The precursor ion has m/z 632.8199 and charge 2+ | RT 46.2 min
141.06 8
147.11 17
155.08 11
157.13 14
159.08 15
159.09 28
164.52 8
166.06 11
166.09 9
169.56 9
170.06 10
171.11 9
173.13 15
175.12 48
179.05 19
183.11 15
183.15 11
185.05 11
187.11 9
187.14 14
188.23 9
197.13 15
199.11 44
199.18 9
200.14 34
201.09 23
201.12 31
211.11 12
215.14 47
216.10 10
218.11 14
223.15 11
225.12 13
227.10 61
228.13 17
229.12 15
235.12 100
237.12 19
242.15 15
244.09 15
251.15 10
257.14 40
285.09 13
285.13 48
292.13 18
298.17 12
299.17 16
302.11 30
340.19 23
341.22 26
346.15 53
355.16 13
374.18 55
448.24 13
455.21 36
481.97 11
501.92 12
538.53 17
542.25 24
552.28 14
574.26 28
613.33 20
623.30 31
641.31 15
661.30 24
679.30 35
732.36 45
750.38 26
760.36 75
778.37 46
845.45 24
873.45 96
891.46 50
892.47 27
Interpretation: HPEIDSVIHFA (confidence 0.99)
Modified residues: none
Molecular formula: C58H85N15O17
Calculated monoisotopic mass: 1263.6248 Da
Mass error: +0.4 ppm
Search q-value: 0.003
Protein's organism: Madurella mycetomatis
Peptide ends: one end was not made by the enzyme
Marked peaks: 237.12 [y2 +FA] | 374.18 [y3 +H] | 235.12 [b2 +HP] | 679.30 [b6] | 778.37 [b7 +V] | 891.46 [b8 +I] | 346.15 [b3-H2O] | 574.26 [b5-H2O] | 661.30 [b6-H2O] | 760.36 [b7-H2O] | 873.45 [b8-H2O] | 750.38 [a7] | 455.21 [internal-PEID] | 542.25 [internal-PEIDS] | 641.31 [internal-PEIDSV]

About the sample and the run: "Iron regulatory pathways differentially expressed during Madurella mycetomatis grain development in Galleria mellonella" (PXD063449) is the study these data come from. The material is from Madurella mycetomatis. Sample conditions: strain: MM55; material: mycelia; treatment: iron limitation; time: 7 days; medium: iron-deplete yeast nitrogen base with glucose and glutamine, pH 6.5; extract: SDS lysate, FASP tryptic digest. The proteins were cleaved with trypsin. Instrument used: Q Exactive. Fragmentation used: HCD.